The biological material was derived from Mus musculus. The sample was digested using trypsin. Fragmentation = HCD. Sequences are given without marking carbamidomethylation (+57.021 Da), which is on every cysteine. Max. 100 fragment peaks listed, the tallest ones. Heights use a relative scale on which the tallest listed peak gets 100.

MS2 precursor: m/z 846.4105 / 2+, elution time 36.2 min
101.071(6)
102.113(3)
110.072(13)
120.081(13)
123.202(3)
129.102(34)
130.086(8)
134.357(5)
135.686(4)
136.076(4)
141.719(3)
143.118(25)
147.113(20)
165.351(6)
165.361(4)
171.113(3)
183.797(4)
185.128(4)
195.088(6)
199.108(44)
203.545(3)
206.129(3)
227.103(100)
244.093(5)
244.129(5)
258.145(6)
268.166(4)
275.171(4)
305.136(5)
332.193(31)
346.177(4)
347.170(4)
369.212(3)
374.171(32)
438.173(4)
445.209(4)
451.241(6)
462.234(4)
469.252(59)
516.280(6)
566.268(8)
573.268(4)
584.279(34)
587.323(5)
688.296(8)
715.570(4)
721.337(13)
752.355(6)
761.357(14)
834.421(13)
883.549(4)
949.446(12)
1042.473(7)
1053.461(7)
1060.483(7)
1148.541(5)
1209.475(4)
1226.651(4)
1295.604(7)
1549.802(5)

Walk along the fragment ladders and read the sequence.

Neutral precursor mass: 1690.806 Da, from m/z 846.4105 at charge 2+.

y series, C-terminal residue first, counted from water plus a proton (19.018):
y1 147.113: +128.095 = K
y2 275.171: +128.058 = Q
y3 332.193: +57.022 = G
y4 469.252: +137.059 = H
y5 584.279: +115.027 = a gap consistent with D
y6 721.337: +137.058 = H
y7 834.421: +113.084 = L/I
y8 949.446: +115.025 = D
y10 1148.541: +199.095 = perhaps A + Q (order unknown)
y11 1295.604: +147.063 = F
Last y ion to MH+: 396.21 = a gap of unknown composition

Beginning at a proton (1.007), read the b ions from the N-terminus:
b2 171.113: +170.106 = perhaps A + V, or G + L/I (order unknown)
b3 268.166: +97.053 = P

Given the precursor mass, the b ion at 268.166 and the y ion at 1295.604 break bonds that are 129.05 apart: E

That gives {170.106}PEF{199.095}DLH{115.027}HGQK; these steps do not settle the rest. Read L as L or I.

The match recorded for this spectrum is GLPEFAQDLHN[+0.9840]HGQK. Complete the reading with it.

170.106 = GL (calculated 170.106)
199.095 = AQ (calculated 199.096)
115.027 = N[+0.9840] (calculated 115.027)
The whole peptide comes to 1690.806 Da, against 1690.806 measured.

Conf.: high
Peak identities: internal PE at 227.103, y4 at 469.252, internal PE-CO at 199.108, y1-H2O at 129.102, y5 at 584.279, internal PEF at 374.171, y3 at 332.193, a2 at 143.118, y1 at 147.113, y13^2 at 761.357, Imm-F at 120.081, y6 at 721.337, y7 at 834.421, Imm-H at 110.072, y8 at 949.446, internal PEFAQD at 688.296, y1-NH3 at 130.086, y10-NH3^2 at 566.268, y9-NH3 at 1060.483, y11 at 1295.604, y2-NH3 at 258.145, Imm-Q at 101.071, y4-H2O at 451.241, internal HG at 195.088, y13-H2O^2 at 752.355, y10 at 1148.541, internal QD at 244.093, y2 at 275.171, internal N[+0.9840]HGQ at 438.173, internal PEFA at 445.209, internal FAQ at 347.170, internal PEFAQ at 573.268, b3 at 268.166, b2 at 171.113